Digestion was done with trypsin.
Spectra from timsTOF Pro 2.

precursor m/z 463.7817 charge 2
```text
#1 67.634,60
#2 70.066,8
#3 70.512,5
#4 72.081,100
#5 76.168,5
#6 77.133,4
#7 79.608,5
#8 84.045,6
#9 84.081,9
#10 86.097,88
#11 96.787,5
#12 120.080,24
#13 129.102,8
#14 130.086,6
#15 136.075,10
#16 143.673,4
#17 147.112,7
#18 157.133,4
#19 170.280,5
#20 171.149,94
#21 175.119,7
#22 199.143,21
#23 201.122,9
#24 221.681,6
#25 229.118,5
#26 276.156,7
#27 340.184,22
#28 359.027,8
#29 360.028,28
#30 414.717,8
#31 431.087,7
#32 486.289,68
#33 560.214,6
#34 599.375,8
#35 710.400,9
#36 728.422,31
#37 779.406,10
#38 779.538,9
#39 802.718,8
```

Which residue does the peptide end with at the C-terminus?
K (lysine).

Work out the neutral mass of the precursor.
That works out to 925.549 Da: (m/z − 1.00728) × 2.

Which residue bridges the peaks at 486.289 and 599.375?
Subtraction gives 113.086, which matches the residue mass of leucine or isoleucine (L/I) (113.084).

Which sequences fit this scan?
{"VVEIPLEK": 0.98}

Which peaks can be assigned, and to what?
70.07: imm(P)
72.08: imm(V)
84.05: imm(E-H2O)
84.08: imm(K-NH3)
86.10: imm(L/I)
129.10: y1-H2O
130.09: y1-NH3
147.11: y1
171.15: a2
199.14: b2
201.12: VE-CO internal
229.12: VE internal
276.16: y2
340.18: EIP internal
486.29: y4
599.38: y5
710.40: y6-H2O
728.42: y6

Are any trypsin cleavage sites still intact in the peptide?
Zero.